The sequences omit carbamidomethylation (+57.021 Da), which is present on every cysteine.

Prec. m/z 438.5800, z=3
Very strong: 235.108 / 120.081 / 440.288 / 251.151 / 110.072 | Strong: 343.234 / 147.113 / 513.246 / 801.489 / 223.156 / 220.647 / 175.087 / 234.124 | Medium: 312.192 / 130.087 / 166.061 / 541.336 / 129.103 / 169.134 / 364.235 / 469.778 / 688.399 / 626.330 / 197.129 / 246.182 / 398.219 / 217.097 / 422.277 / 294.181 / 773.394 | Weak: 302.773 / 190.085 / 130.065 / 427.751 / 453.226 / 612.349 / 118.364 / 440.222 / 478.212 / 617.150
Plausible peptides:
  DFLHIFTPPVK - 99%
Mods: none
Chemical formula: C65H96N14O15
Calculated monoisotopic mass: 1312.7180 Da
Mass error: +0.2 ppm
Intensity explained: 86%
Bond coverage: 8 of 10
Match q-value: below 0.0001
From protein: Protein Obscurin (Obsc, A8DYP0)
Position in protein: 853-863
Stretches of unproven order: D1-L3
What each peak is: 147.113 [y1+], 246.182 [y2+], 343.234 [y3+], 440.288 [y4+], 220.647 [y4++], 541.336 [y5+], 688.399 [y6+], 801.489 [y7+], 469.778 [y8++], 513.246 [b4+], 626.330 [b5+], 773.394 [b6+], 129.103 [y1-H2O+], 130.087 [y1-NH3+], 422.277 [y4-H2O+], 235.108 [a2+], 169.134 [internal PV-CO], 197.129 [internal PV], 223.156 [internal LH-CO], 251.151 [internal LH], 294.181 [internal PPV], 364.235 [internal LHI], 398.219 [internal FLH], 110.072 [imm(H)], 120.081 [imm(F)]

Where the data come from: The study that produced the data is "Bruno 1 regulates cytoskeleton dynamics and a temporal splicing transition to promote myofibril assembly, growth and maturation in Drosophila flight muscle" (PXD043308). This one is from Drosophila melanogaster. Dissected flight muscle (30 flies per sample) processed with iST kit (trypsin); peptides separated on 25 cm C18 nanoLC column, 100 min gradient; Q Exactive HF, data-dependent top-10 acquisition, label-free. Sample conditions: material: flight muscle. Protease for the digest: trypsin. Mass spectrometer: Q Exactive HF. Fragmentation method: HCD.